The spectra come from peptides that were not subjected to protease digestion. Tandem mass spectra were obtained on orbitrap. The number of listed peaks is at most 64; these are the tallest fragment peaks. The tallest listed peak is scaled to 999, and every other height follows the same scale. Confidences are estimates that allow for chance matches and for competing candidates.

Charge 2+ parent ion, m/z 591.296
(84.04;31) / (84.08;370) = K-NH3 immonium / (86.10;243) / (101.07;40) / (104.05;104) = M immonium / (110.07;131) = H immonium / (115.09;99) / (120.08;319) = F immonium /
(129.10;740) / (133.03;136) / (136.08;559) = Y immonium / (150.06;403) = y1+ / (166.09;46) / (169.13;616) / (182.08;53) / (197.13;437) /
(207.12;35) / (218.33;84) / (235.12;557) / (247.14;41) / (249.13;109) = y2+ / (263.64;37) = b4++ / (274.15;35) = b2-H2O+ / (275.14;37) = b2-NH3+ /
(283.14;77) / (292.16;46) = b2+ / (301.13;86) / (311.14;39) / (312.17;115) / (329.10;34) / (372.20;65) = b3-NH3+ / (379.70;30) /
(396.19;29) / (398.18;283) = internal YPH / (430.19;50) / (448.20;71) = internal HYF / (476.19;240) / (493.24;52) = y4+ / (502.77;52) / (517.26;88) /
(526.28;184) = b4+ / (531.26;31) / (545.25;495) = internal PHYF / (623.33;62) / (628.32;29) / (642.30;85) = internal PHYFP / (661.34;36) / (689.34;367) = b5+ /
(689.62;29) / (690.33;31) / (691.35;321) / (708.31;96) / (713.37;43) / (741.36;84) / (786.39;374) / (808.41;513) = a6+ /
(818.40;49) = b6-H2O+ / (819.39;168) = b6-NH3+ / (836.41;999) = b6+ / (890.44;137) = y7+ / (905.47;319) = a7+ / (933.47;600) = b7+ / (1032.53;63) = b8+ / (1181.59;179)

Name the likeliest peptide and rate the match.
1) KYPHYFPVM | 0.99

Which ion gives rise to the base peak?
The identity of the m/z 836.41 peak is b6+: the first 6 residues (KYPHYF), charge 1+.

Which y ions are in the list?
y1, y2, y4 and y7.